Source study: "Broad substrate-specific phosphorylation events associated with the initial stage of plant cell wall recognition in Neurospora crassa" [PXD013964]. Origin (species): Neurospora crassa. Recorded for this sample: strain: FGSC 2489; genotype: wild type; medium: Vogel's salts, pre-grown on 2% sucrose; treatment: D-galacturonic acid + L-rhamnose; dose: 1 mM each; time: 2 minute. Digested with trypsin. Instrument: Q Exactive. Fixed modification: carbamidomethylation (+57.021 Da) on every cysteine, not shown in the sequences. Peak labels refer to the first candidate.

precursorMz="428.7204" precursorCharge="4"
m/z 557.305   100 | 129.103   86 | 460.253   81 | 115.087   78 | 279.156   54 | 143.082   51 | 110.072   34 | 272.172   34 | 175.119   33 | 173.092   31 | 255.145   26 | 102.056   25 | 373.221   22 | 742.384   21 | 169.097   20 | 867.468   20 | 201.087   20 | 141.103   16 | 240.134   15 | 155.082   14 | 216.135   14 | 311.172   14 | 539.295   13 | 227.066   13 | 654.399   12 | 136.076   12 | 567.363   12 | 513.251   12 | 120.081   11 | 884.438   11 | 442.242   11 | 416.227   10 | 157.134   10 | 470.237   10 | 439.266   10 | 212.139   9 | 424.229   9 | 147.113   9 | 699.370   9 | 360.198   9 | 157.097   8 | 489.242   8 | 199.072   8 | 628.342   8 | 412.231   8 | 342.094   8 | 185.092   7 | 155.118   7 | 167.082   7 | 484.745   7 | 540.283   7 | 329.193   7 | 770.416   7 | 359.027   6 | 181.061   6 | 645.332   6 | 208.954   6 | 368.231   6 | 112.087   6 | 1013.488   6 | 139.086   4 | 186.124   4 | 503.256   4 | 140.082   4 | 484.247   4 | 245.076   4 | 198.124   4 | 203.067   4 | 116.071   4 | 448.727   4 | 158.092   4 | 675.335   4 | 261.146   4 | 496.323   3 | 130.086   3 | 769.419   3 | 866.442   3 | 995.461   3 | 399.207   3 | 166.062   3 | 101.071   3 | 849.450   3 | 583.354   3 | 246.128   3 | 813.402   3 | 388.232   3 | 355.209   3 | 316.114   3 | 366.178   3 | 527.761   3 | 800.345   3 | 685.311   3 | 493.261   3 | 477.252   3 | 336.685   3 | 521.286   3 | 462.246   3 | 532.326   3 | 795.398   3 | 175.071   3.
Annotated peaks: 557.305 (y5) | 460.253 (y4) | 115.087 (a2) | 279.156 (y5^2) | 143.082 (b2) | 272.172 (y2) | 175.119 (y1) | 173.092 (internal AE-CO) | 255.145 (y2-NH3) | 102.056 (imm(E)) | 373.221 (y3) | 169.097 (internal PA) | 867.468 (y9) | 201.087 (internal AE) | 141.103 (internal PA-CO) | 240.134 (internal PAA) | 216.135 (internal SK) | 311.172 (internal PAAA) | 539.295 (y5-H2O) | 227.066 (internal ED-H2O) | 513.251 (b16^3) | 442.242 (y4-H2O) | 157.097 (internal PS-CO) | 628.342 (y6) | 185.092 (internal PS) | 167.082 (internal PS-H2O) | 540.283 (y5-NH3) | 770.416 (y8) | 368.231 (internal KPAA) | 112.087 (imm(R-NH3)) | 1013.488 (b10) | 245.076 (internal ED) | 198.124 (internal SK-H2O) | 203.067 (internal DS) | 158.092 (y1-NH3) | 355.209 (y3-H2O) | 316.114 (internal AED) | 175.071 (internal DS-CO)
Hits:
1. AAEDDSKKPAAAPSTPR | very high, 99%
PTMs: none
Mass error: -0.7 ppm
Intensity explained: 62%
Backbone bonds with an ion: 10 of 16
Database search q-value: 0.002
Observed mass: 1710.852 Da
Order not fixed by the main ion series: E3-K8